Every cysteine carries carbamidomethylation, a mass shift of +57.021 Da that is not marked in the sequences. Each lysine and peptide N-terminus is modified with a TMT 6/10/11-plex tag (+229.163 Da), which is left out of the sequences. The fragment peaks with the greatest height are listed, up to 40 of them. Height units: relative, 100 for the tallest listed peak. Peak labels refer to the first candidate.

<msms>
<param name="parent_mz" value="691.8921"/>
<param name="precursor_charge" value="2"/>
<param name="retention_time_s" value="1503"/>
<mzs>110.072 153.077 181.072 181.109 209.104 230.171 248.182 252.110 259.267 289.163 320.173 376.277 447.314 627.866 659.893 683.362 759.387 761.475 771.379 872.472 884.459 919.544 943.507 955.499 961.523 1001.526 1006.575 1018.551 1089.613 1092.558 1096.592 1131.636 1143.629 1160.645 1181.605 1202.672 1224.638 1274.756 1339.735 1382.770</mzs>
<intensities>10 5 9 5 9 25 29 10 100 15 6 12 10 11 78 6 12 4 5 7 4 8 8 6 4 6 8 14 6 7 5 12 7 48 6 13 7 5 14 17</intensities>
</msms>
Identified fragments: tag ion (230.17), y1 (376.28), y2 (447.31), prec-CH4SO++ (659.89), b6-CH4SO (759.39), y5 (761.48), b7-CH4SO (872.47), y7 (919.54), b8-CH4SO (943.51), y8 (1006.58), prec (1382.77)
Proposed sequence: M(+15.99)SSASNIAK
Reliability: 90%
Modifications: oxidation on M1 | Monoisotopic mass: 1381.7641 Da | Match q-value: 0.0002 | Organism: Bacillus subtilis | Residues whose order the peaks leave open: S3-A4, S5-I7

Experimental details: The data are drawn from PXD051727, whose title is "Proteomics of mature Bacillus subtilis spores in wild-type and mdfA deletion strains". The sample comes from Bacillus subtilis PY79. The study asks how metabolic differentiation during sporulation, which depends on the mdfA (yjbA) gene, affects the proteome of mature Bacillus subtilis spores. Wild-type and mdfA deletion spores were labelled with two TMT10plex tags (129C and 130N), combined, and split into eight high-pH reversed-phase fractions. Digest: trypsin. Measurements were performed with Orbitrap Fusion as the instrument.